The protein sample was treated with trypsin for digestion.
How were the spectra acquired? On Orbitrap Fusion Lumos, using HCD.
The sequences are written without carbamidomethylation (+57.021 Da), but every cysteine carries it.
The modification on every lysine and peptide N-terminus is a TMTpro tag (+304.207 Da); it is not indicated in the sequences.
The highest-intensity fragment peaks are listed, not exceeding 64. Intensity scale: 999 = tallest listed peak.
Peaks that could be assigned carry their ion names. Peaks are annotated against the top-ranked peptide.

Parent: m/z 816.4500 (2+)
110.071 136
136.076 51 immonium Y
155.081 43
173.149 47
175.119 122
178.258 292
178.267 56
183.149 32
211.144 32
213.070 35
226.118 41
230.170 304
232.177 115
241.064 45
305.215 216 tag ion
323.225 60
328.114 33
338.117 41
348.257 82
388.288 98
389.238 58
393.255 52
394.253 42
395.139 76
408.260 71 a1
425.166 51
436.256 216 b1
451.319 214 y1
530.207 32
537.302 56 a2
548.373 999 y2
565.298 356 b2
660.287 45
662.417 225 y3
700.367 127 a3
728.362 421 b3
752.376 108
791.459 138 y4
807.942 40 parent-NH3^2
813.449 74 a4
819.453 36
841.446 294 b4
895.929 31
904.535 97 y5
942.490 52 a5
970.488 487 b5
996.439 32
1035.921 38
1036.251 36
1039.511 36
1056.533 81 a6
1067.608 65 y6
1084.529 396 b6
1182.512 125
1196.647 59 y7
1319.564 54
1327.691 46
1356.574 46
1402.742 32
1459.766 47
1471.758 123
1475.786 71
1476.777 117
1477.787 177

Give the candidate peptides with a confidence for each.
- MEYLENPK, secure, 99%

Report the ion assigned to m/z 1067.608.
Identity of m/z 1067.608: y6 - the last 6 residues (YLENPK), charge 1+.

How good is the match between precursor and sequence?
Theory gives m/z 816.4516; the error is then -1.9 ppm.

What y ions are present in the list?
y1, y2, y3, y4, y5, y6 and y7.